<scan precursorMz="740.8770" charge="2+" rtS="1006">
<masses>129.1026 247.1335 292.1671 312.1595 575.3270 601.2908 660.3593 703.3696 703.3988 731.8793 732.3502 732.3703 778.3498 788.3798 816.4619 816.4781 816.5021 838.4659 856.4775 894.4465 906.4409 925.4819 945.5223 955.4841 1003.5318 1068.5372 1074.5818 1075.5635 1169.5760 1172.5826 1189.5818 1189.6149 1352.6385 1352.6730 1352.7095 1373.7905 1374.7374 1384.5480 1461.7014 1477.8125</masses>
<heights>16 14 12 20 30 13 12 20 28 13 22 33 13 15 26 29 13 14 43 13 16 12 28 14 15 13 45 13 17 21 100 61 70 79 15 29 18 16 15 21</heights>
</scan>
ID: KYDEELQTWLR
Confidence: firm, 99%
Modified residues: none; Elemental formula: C67H101N17O21; Precursor error: +2.5 ppm; Matched intensity: 35%; Cleavages seen: 6 of 10; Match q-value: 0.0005; Measured neutral mass: 1479.739 Da; Residues whose order the peaks leave open: D3-E4, T8-R11
Ions assigned:
292.1671 → b2
575.3270 → y4
703.3988 → y5
731.8793 → parent-H2O²⁺
732.3703 → parent-NH3²⁺
778.3498 → b6
816.4781 → y6
945.5223 → y7
1189.5818 → y9
1352.6385 → y10

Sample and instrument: Peptides were generated by digestion with trypsin. Instrument = Q Exactive HF.